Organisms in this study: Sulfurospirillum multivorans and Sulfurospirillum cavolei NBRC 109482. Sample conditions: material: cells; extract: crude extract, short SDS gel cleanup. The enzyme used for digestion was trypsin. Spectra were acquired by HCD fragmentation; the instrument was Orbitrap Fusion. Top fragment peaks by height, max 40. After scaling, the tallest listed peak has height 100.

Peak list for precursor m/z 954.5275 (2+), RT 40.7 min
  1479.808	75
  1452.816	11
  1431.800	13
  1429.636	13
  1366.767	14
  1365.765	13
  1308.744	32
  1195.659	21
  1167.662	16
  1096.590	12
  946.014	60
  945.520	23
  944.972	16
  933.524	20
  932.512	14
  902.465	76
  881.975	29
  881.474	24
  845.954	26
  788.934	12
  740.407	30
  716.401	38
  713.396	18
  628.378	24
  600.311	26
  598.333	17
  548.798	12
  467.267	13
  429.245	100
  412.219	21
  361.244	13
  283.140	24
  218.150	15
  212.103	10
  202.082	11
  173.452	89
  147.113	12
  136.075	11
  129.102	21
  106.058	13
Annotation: y1 = 147.11 | y2 = 218.15 | y4 = 429.25 | y6 = 600.31 | y7 = 713.40 | b6 = 628.38 | b9 = 933.52 | b9++ = 467.27 | b10 = 1096.59 | b10++ = 548.80 | b11 = 1195.66 | b11++ = 598.33 | b12 = 1308.74 | b13 = 1365.77 | b14 = 1479.81 | b14++ = 740.41 | b15++ = 788.93 | b16++ = 845.95 | b17++ = 881.47 | y1-H2O = 129.10 | y4-NH3 = 412.22 | a11 = 1167.66 | prec-H2O++ = 945.52 | prec-NH3++ = 946.01 | int(NP) = 212.10 | int(PNA) = 283.14 | imm(Y) = 136.08 | b17++ 13C = 881.98 | b13 13C = 1366.77
Call: TSALVRPHAYVLGNPNAK
P(correct): 99%
Molecular formula: C85H138N26O24; Calculated mass: 1907.0377 Da; Explained intensity: 71%; Bond coverage: 10 of 17; Protein match: Thioredoxin-like domain-containing protein (SMUL_2057, A0AA86APB3); Position in protein: 37-54; Neutral mass: 1907.040 Da; Order not shown by the fragments: T1-R6, P7-A9